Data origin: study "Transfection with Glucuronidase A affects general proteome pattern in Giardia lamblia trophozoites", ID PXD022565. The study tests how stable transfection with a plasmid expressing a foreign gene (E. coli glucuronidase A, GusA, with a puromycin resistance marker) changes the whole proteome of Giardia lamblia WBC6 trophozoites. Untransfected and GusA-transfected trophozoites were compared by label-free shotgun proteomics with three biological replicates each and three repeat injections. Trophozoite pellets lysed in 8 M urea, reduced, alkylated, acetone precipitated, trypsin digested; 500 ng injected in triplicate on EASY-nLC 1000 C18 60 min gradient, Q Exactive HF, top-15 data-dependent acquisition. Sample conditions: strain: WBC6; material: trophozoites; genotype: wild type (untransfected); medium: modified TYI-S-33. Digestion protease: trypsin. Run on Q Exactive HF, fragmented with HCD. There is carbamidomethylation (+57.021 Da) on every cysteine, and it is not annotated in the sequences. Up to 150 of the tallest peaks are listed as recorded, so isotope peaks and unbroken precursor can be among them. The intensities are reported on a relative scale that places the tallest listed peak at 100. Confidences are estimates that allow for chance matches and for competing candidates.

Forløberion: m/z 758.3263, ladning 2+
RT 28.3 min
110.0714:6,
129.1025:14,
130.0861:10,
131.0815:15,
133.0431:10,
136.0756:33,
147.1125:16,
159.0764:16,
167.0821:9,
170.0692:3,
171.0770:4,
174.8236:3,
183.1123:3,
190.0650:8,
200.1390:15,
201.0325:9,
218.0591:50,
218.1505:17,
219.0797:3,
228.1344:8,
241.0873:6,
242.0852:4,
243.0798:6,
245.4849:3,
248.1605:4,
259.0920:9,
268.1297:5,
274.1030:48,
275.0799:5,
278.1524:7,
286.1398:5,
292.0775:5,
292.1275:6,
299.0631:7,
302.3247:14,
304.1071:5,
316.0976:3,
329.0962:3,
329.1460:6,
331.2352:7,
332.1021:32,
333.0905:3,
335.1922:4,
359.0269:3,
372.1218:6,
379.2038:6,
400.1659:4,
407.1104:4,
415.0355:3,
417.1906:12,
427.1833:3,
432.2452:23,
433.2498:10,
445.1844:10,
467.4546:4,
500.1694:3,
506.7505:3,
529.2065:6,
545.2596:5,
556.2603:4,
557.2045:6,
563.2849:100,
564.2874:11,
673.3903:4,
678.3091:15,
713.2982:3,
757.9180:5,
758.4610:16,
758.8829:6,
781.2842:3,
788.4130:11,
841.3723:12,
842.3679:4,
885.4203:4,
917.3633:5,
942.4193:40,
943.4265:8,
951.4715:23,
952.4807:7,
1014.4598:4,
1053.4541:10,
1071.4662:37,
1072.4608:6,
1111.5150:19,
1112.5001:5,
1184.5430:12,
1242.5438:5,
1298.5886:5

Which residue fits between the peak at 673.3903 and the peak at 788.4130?
Spacing 115.0227 -> aspartate (D), residue mass 115.0269.

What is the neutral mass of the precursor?
1514.638 Da; that is (m/z − 1.00728) times 2.

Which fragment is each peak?
147.1125 y1 +K
218.1505 y2 +A
331.2352 y3 +I
673.3903 y6 +QDV
788.4130 y7 +D
951.4715 y8 +Y
1111.5150 y9 +C
556.2603 y9++
1242.5438 y10 +M
159.0764 b2 +SA
274.1030 b3 +D
129.1025 y1-H2O
130.0861 y1-NH3
200.1390 y2-H2O
131.0815 a2
133.0431 Imm-C(cam)
136.0756 Imm-Y
952.4807 y8 M+1

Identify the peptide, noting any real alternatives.
1) SADMCYDQDVIAK - 0.99

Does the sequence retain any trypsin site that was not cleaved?
Missed cleavages: none.

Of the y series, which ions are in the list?
y1, y2, y3, y6, y7, y8, y9 and y10.

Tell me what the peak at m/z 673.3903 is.
m/z 673.3903 corresponds to y6, i.e. the last 6 residues (QDVIAK), charge 1+.